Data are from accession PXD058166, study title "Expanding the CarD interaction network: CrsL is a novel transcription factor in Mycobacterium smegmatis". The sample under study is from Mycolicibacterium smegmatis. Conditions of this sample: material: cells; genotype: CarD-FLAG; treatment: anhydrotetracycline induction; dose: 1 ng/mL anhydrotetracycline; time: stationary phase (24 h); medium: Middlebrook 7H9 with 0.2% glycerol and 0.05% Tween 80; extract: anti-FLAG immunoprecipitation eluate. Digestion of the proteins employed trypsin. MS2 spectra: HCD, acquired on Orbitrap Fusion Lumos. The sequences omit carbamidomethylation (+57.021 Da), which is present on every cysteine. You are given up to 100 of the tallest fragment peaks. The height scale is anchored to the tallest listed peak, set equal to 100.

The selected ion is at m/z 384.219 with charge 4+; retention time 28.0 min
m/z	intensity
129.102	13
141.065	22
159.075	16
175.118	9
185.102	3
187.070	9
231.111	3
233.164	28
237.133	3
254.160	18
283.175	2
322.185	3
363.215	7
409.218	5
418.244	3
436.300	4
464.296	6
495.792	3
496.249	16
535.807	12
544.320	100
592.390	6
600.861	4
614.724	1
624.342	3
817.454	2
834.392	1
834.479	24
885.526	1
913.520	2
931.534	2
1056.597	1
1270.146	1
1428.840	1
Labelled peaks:
a2	159.08
y1	175.12
b2	187.07
int(PR)	254.16
y2	322.19
y9³⁺	363.22
y3	409.22
int(IPRP)	464.30
y8²⁺	495.79
y4	496.25
y9-NH3²⁺	535.81
y9²⁺	544.32
int(PRPIK)	592.39
y10²⁺	600.86
y5	624.34
y7-NH3	817.45
y7	834.48
Call: GEFIPRPIKSSFR (confidence 99%)
Mods: none; Chemical formula: C71H112N20O18; Cleavages seen: 10 of 12; Source protein: DNA-directed RNA polymerase subunit beta' (rpoC, A0QS66); Species: Mycolicibacterium smegmatis; Stretches of unproven order: G1-E2, P7-I8